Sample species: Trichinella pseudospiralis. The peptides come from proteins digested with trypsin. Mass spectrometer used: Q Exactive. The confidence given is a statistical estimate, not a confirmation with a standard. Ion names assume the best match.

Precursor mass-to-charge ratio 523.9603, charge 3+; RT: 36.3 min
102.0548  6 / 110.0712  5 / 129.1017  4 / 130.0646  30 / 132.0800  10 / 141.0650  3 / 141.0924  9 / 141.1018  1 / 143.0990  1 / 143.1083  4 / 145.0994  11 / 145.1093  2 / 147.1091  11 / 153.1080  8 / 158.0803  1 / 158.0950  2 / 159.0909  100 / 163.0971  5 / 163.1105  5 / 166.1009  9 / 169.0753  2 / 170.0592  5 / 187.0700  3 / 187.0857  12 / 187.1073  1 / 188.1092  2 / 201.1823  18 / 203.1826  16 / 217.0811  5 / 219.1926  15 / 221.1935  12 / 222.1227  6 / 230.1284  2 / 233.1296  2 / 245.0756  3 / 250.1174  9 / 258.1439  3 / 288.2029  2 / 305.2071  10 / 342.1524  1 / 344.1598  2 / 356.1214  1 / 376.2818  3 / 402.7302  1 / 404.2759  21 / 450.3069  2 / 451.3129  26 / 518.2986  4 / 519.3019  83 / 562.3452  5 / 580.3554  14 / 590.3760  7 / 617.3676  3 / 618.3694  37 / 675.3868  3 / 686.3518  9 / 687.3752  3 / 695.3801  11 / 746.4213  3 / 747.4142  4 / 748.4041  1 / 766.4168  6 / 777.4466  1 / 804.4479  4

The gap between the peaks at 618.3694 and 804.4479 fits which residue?
Measured gap 186.0785 versus residue mass 186.0793: a match to tryptophan (W).

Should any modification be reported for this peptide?
Yes. To be listed: an iTRAQ 8-plex tag on the N-terminus and an iTRAQ 8-plex tag on K8.

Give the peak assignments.
  451.3129 y1
  580.3554 y2
  695.3801 y3
  766.4168 y4
  404.2759 b1
  519.3019 b2
  618.3694 b3
  804.4479 b4
  562.3452 y2-18
  748.4041 y4-18
  376.2818 a1
  590.3760 a3
  187.0700 int(AD)
  217.0811 int(DE-28)
  245.0756 int(DE)
  102.0548 Imm-E
  159.0909 Imm-W
  305.2071 cleaved tag

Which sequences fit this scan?
[iTRAQ8plex]-VDVWADEK[iTRAQ8plex] - 0.99